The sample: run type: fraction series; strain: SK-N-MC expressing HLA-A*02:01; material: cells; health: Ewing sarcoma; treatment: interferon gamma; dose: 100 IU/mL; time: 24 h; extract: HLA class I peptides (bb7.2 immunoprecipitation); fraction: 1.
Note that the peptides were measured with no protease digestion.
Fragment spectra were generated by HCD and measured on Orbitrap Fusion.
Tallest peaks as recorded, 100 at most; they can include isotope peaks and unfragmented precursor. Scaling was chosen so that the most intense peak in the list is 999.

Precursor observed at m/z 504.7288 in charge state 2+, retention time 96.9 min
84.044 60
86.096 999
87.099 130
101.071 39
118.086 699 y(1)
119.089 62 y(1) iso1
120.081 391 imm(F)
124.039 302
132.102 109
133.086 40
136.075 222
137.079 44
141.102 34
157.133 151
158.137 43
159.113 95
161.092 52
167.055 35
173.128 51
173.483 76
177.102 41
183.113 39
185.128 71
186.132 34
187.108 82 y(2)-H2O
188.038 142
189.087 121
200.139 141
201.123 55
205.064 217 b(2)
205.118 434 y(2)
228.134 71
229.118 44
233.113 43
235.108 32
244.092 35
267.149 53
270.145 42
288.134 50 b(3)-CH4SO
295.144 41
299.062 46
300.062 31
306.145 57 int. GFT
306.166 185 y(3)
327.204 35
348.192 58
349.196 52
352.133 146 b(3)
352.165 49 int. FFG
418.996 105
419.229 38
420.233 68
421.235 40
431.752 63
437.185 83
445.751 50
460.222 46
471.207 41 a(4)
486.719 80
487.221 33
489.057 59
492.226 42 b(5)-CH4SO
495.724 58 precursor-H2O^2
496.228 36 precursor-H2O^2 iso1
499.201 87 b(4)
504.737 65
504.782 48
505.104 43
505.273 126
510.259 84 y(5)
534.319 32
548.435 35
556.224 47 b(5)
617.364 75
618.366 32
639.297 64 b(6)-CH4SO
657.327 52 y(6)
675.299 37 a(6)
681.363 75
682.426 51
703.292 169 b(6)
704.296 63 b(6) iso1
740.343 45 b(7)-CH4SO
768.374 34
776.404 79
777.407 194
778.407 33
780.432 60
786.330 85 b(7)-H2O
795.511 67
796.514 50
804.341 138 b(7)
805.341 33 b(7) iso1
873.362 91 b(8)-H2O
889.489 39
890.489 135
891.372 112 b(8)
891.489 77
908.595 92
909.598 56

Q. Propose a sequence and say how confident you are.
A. GM[Oxidation]FFGFTSV
Confidence in the match: secure, 99%

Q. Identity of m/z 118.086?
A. Identity of m/z 118.086: y(1) - the last residue (V), charge 1+.

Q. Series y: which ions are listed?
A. y1, y2, y3, y5 and y6.